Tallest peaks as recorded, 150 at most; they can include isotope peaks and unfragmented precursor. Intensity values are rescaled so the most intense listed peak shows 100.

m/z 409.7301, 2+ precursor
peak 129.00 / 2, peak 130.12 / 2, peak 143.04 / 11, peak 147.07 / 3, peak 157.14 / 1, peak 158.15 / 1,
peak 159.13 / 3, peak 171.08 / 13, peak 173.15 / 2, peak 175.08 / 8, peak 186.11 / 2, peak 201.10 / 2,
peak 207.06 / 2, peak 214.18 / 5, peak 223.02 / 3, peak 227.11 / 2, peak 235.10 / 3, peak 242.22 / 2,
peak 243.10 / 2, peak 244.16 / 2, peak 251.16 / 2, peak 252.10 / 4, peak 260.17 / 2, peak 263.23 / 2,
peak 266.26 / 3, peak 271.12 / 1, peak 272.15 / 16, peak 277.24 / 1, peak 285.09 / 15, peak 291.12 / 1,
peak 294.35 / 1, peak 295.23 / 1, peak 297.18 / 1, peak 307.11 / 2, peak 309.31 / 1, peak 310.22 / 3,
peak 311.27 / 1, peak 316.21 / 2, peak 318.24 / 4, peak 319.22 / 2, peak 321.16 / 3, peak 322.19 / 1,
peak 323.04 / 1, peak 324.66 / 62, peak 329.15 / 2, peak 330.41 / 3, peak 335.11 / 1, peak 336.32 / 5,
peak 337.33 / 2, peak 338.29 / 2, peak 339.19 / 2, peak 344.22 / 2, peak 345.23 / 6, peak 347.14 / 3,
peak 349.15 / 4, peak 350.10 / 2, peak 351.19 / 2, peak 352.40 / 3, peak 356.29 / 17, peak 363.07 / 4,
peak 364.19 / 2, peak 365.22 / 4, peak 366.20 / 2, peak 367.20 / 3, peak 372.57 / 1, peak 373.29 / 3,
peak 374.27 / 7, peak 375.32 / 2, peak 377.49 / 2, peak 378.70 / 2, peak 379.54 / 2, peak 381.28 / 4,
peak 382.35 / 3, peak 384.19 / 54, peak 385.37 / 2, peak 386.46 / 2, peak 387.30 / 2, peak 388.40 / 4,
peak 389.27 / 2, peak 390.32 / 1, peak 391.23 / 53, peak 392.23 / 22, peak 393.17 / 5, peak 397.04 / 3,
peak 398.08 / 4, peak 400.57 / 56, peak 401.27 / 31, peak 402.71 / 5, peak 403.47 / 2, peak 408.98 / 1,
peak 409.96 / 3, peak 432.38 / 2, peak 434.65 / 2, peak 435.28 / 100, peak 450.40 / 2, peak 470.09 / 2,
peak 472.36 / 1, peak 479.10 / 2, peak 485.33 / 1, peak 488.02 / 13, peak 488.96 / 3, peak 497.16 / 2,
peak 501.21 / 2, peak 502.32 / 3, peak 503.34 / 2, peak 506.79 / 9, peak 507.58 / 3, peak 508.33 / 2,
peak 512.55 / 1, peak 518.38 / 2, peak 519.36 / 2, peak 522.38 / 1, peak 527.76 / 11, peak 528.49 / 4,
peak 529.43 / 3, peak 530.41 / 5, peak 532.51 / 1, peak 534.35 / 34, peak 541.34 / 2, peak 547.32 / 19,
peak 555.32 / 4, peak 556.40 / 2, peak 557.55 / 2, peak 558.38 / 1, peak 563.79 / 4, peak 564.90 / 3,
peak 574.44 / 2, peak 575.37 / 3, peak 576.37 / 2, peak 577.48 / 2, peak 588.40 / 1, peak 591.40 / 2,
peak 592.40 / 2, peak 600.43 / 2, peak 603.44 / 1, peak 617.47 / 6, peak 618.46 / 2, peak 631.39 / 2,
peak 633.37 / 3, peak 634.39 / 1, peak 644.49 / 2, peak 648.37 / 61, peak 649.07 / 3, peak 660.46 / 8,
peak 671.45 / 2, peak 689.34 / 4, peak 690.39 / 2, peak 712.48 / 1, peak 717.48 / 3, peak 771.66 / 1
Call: GLNVYPR
Match probability: 99%
Mods: none; Elemental formula: C37H59N11O10; Error: +1.2 ppm; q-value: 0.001; Order not fixed by the main ion series: G1-L2
Fragment ions:
* 435.28 = y3
* 324.66 = y5++
* 648.37 = y5
* 400.57 = prec-H2O++
* 384.19 = b4
* 534.35 = y4
* 547.32 = b5
* 356.29 = a4
* 272.15 = y2
* 285.09 = b3
* 171.08 = b2
* 143.04 = a2
* 175.08 = y1
* 367.20 = b4-NH3
* 385.37 = b4 iso1

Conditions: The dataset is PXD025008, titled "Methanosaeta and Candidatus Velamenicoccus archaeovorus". Conditions of this sample: run type: fraction series; organism: Methanosaeta and Candidatus Velamenicoccus archaeovorus (enrichment culture); material: cells; medium: methanogenic medium with limonene as carbon source; extract: 10 000 S pellet (10kS cells); fraction: gel slice 01. Enzyme: trypsin. Which instrument and fragmentation? LTQ Orbitrap Velos and CID. MS2 resolution: low (0.5 m/z tolerance).